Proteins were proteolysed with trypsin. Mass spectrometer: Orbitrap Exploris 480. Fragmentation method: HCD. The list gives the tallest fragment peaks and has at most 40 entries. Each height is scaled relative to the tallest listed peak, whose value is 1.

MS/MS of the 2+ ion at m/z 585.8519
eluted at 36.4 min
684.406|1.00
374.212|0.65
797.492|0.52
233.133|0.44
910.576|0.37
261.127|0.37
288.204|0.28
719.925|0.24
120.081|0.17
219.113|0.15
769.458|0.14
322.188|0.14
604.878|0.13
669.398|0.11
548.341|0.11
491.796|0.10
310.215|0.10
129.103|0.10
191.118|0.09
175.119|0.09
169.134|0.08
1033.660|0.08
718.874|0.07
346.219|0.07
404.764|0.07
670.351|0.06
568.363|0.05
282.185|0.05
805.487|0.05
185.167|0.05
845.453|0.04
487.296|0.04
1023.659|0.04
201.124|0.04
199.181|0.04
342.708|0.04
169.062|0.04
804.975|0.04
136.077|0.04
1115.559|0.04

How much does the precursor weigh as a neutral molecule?
Taking the proton mass 1.00728 off the m/z and then multiplying by 2 gives 1169.689 Da.

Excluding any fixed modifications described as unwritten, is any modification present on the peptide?
Yes: oxidation on M1.

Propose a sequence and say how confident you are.
M[Oxidation]LIIPAIDLR (confident, 99%)

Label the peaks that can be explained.
175.12 [y(1)], 233.13 [a(2)], 261.13 [b(2)], 282.19 [IPA internal], 288.20 [y(2)], 310.22 [b(3)-CH4SO], 342.71 [y(6)^2], 346.22 [a(3)], 374.21 [b(3)], 487.30 [b(4)], 684.41 [y(6)], 797.49 [y(7)], 910.58 [y(8)], 1023.66 [y(9)]